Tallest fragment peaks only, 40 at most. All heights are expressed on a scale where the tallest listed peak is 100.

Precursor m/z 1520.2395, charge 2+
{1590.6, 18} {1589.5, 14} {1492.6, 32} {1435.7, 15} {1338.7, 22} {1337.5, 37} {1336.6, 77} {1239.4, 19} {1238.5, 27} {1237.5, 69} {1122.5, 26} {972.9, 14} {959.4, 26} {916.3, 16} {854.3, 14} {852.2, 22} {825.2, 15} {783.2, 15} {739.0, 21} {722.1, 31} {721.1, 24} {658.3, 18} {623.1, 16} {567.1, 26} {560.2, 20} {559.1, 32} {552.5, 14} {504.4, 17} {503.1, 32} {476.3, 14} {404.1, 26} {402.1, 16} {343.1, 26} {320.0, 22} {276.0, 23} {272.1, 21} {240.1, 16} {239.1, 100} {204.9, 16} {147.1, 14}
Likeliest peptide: DC(cam)QYTALLEDKILAEDEDGNEITALAK via the M+1 peak [tentative, 60%]; or another sequence or form [tentative, 40%]
Fragment annotation:
147.1: y1
402.1: y4
503.1: y5
916.3: y9
972.9: y18++
276.0: b2
404.1: b3
567.1: b4
852.2: b7
721.1: b6-H2O
722.1: b6-NH3

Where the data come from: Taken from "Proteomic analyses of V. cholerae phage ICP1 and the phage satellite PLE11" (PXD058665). The study's record names Vibrio cholerae O1 biovar El Tor str. N16961 and Vibrio phage ICP1_2006_E. Recorded for this sample: strain: ICP1_2006_Dha_E deltaCRISPR deltacas2-3; material: purified ICP1 virions; genotype: PLE-negative host; treatment: infection with ICP1_2006_Dha_E deltaCRISPR deltacas2-3 at MOI 2.5. Protease used: trypsin. Recorded with HCD fragmentation (instrument: Orbitrap Fusion Lumos). Fragment masses are of low resolution, good to about 0.5 m/z.